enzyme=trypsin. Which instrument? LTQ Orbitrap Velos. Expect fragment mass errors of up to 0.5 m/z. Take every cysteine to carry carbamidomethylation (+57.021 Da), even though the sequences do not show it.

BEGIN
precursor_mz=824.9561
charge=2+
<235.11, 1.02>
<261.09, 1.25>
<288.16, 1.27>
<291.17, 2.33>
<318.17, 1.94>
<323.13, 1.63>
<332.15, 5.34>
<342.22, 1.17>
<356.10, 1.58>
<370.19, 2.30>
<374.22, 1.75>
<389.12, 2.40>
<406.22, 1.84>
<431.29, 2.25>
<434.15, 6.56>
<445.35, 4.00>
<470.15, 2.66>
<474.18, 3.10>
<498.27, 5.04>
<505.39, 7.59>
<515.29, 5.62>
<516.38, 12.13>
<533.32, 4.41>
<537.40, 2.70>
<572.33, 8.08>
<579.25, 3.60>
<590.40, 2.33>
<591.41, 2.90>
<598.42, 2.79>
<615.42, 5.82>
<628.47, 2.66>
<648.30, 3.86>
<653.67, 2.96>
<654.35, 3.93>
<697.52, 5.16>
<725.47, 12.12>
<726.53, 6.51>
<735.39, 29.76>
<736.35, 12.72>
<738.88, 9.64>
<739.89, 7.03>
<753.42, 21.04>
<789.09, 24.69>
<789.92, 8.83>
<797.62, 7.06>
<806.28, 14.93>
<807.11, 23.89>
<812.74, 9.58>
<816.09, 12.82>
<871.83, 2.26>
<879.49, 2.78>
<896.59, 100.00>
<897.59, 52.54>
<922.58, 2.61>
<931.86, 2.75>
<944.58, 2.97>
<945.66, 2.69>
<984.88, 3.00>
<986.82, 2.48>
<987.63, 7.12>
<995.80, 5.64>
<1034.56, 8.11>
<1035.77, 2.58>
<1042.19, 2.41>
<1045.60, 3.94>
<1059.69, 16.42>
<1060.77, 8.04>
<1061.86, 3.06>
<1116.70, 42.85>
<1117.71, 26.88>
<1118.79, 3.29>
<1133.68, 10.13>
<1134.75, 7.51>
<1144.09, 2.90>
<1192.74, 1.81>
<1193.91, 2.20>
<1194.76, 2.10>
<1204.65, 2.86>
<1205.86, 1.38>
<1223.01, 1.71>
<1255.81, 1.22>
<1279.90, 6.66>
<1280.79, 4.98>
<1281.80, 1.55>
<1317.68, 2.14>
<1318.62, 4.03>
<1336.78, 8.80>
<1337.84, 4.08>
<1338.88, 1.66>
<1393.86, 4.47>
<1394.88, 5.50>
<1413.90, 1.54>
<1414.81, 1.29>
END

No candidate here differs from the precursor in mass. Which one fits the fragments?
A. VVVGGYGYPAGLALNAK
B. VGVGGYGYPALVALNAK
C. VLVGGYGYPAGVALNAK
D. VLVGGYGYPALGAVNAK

B: VGVGGYGYPALVALNAK. Counting the matched b and y ions gives 9 for A, 19 for B, 11 for C and 6 for D.

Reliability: 99%
Peak assignments:
| m/z | ion |
|---|---|
| 332.15 | y3 |
| 370.19 | b5 |
| 445.35 | y4 |
| 498.27 | y5-H2O |
| 505.39 | a6 |
| 515.29 | b6-H2O |
| 516.38 | y5 |
| 533.32 | b6 |
| 572.33 | b7-H2O |
| 590.40 | b7 |
| 598.42 | y6-NH3 |
| 615.42 | y6 |
| 697.52 | y14++ |
| 725.47 | a8 |
| 735.39 | b8-H2O |
| 736.35 | b8-H2O M+1 |
| 753.42 | b8 |
| 816.09 | p-H2O++ |
| 879.49 | y9-NH3 |
| 896.59 | y9 |
| 897.59 | y9 M+1 |
| 1034.56 | b11 |
| 1059.69 | y10 |
| 1060.77 | y10 M+1 |
| 1116.70 | y11 |
| 1117.71 | y11 M+1 |
| 1133.68 | b12 |
| 1134.75 | b12 M+1 |
| 1204.65 | b13 |
| 1279.90 | y12 |
| 1280.79 | y12 M+1 |
| 1317.68 | b14 |
| 1336.78 | y13 |
| 1337.84 | y13 M+1 |
| 1393.86 | y14 |